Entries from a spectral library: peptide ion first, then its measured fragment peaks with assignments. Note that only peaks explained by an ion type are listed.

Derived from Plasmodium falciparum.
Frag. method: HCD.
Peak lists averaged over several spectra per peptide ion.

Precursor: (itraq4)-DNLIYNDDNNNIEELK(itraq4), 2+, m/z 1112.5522
136.076 9 Y immonium
145.109 14 whole tag
200.140 3 NL-CO internal
202.083 2 ND-CO internal
228.135 4 NL internal
229.093 7 NN internal
230.078 5 ND internal
259.093 2 EE internal
260.137 19 b1
278.114 2 YN internal
291.215 54 y1
343.137 2 NNN internal
346.185 4 a2
357.152 3 b2-NH3
374.180 47 b2
404.300 28 y2
459.270 64 a3
469.255 2 b3-H2O
487.265 100 b3
515.332 8 y3-H2O
533.344 14 y3
572.355 9 a4
582.341 1 b4-H2O
600.349 31 b4
644.377 6 y4-H2O
662.387 16 y4
763.414 5 b5
775.473 7 y5
877.460 2 b6
889.514 5 y6
1003.559 2 y7
1117.603 4 y8
1232.626 3 y9
1461.694 2 y11
1624.761 2 y12
Estimated probability: 99%

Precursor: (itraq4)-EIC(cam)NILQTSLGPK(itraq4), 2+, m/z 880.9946
145.109 53 whole tag
228.135 10 NI internal
246.157 23 a1
274.152 53 b1
275.082 9 C(cam)N internal
291.215 100 y1
359.242 20 a2
387.237 28 b2
388.166 13 IC(cam)N internal
388.268 79 y2
445.290 97 y3
519.273 11 a3
547.267 20 b3
558.374 35 y4
633.315 9 a4
645.406 30 y5
661.311 85 b4
746.394 11 a5
746.459 27 y6
774.395 54 b5
856.500 6 y7-H2O
857.490 12 y7-NH3
872.480 9 precursor-NH3^2+
874.513 17 y7
887.479 20 b6
987.597 29 y8
1015.536 8 b7
Estimated probability: 99%

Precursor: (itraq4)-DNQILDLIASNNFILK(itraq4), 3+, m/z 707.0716
101.071 10 Q immonium
145.109 11 whole tag
291.216 100 y1
404.301 45 y2
502.240 24 b3
517.385 16 y3
615.325 28 b4
664.455 9 y4
728.412 8 b5
843.436 53 b6
956.521 19 b7
979.575 5 y7
1050.618 5 y8
Estimated probability: 99%

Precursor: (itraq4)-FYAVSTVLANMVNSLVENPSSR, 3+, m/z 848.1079
136.076 47 Y immonium
145.108 10 whole tag
175.119 24 y1
184.073 41 NS-H2O internal
185.129 13 LA internal
186.087 14 AN internal
201.124 13 TV internal
202.083 14 NS internal
229.118 10 VE internal
245.128 10 y2-NH3
246.091 12 NM internal
292.180 8 b1
299.172 21 LAN internal
315.167 10 NSL internal
317.129 8 ANM internal
345.160 9 NMV internal
429.209 24 y4-NH3
446.236 75 y4
455.242 13 b2
526.279 68 b3
543.252 11 y5-NH3
560.279 70 y5
625.348 81 b4
689.321 74 y6
694.367 29 b5-H2O
712.380 27 b5
788.390 88 y7
795.417 91 b6-H2O
813.427 32 b6
894.485 84 b7-H2O
901.475 36 y8
912.498 35 b7
988.506 42 y9
1025.585 23 b8
1084.538 9 y10-H2O
1085.531 21 y10-NH3
1096.618 16 b9
1102.550 100 y10
1201.617 39 y11
1210.661 9 b10
1332.662 8 y12
1446.701 8 y13
Estimated probability: 99%

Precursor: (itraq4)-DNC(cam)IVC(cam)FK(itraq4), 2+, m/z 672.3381
145.108 23 whole tag
260.135 12 b1
291.214 100 y1
374.178 10 b2
438.283 43 y2
506.215 32 a3
534.210 42 b3
534.260 6 y7-NH3^2+
581.286 11 y3-NH3
598.314 78 y3
619.297 16 a4
647.294 41 b4
663.831 16 precursor-NH3^2+
697.381 67 y4
746.361 25 b5
810.463 12 y5
970.499 7 y6
1084.543 8 y7
Estimated probability: 99%